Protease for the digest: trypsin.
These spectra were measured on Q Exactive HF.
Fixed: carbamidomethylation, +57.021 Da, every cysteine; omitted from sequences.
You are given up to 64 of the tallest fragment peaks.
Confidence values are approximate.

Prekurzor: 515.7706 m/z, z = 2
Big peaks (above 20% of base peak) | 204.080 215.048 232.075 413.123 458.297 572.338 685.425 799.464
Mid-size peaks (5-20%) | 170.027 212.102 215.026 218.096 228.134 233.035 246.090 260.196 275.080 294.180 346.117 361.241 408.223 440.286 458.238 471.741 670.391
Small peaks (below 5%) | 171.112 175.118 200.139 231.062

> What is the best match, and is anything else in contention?
- ACNLNPTLK [99%]

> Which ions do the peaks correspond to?
- 200.14: internal-NL-CO
- 204.08: a2
- 212.10: internal-NP
- 228.13: internal-NL
- 232.08: b2
- 260.20: y2
- 275.08: internal-CN
- 346.12: b3
- 361.24: y3
- 440.29: y4-H2O
- 458.30: y4
- 471.74: y8-NH3 2+
- 572.34: y5
- 685.43: y6
- 799.46: y7

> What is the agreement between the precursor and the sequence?
The calculated value is m/z 515.7711, and the resulting error is -1.0 ppm.

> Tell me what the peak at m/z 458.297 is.
At m/z 458.297 the ion is y4, which denotes the last 4 residues (PTLK), charge 1+.

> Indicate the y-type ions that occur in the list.
y2, y3, y4, y5, y6 and y7.